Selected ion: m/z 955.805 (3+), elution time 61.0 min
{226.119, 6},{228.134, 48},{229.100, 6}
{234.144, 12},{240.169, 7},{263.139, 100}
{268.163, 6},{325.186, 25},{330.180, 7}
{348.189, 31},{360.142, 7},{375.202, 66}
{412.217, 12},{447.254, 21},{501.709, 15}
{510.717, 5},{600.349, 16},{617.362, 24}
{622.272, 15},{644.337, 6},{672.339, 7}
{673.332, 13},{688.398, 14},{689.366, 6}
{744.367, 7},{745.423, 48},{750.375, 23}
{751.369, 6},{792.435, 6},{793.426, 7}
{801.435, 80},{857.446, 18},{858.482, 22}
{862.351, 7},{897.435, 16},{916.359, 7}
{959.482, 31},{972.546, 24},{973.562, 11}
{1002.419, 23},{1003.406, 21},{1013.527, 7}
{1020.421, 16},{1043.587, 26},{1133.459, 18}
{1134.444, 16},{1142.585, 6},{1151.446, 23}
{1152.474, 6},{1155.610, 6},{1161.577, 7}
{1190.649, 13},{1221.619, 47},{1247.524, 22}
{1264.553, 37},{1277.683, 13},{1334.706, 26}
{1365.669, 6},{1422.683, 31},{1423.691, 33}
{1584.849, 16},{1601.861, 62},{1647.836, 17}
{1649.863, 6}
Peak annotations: 234.144 -> y2 +SK; 348.189 -> y3 +N; 447.254 -> y4 +V; 617.362 -> y6 +GI; 688.398 -> y7 +A; 745.423 -> y8 +G; 972.546 -> y10 +NL; 1043.587 -> y11 +A; 1190.649 -> y12 +F; 1277.683 -> y13 +S; 1334.706 -> y14 +G; 1601.861 -> y17 +PGL; 801.435 -> y17^2+; 228.134 -> b3 +AGV; 862.351 -> b9; 1020.421 -> b11 +AS; 1264.553 -> b13 +MI; 330.180 -> y3-18; 1584.849 -> y17-17; 792.435 -> y17-18^2+; 916.359 -> b10-17; 1002.419 -> b11-18; 1133.459 -> b12-18; 1134.444 -> b12-17; 1247.524 -> b13-17; 268.163 -> IPG internal; 325.186 -> PGLG internal; 412.217 -> PGLGS internal
Suggested sequence: AGVNMGANM(+15.99)ASMIPGLGSFANLGAGIVNSK
Confidence in the match: 55%
Next best: AGVNM(+15.99)GANMASMIPGLGSFANLGAGIVNSK (prob. 40%)
The site of the modification is ambiguous.
From protein: Neuropeptide (NEZAVI_LOCUS10464, A0A9P0HGL9)
Residues: 63-92
Precursor neutral mass: 2864.393 Da

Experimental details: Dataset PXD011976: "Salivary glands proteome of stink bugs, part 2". Source organism: Nezara viridula. Conditions of this sample: material: salivary glands; sex and stage: mature female; extract: soluble protein extract, trypsin digest. Proteins were proteolysed with trypsin. Instrument for these spectra: Q Exactive Plus.